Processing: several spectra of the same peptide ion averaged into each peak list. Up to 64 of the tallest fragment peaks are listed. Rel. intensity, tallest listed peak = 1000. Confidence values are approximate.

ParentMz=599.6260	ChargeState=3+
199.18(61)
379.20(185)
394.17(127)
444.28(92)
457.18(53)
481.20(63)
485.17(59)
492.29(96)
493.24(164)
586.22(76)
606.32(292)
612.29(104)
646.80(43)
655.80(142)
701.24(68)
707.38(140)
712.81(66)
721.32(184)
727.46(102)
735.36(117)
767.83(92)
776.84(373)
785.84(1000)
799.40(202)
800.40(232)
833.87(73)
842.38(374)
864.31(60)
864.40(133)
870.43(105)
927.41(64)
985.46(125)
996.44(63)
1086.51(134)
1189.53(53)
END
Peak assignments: y3 +FGR 379.20; y4 +I 492.29; y5 +N 606.32; y6 +T 707.38; y7 +Y 870.43; y8 +D 985.46; y8++ 493.24; y9 +T 1086.51; y10++ +H 612.29; y11++ +S 655.80; y12++ +M 721.32; y13++ +E 785.84; y14++ +I 842.38; b8 927.41; y11-H2O++ 646.80; y12-NH3++ 712.81; y13-H2O++ 776.84; y14-NH3++ 833.87; a2 199.18; int(MSHT) 457.18; int(EMSH) 485.17
Candidate peptides:
  LIEMSHTDYTNIFGR: firm
Order taken from the database: F13-R15

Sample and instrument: The specimen is from Zea mays. Peptides were fragmented with CID.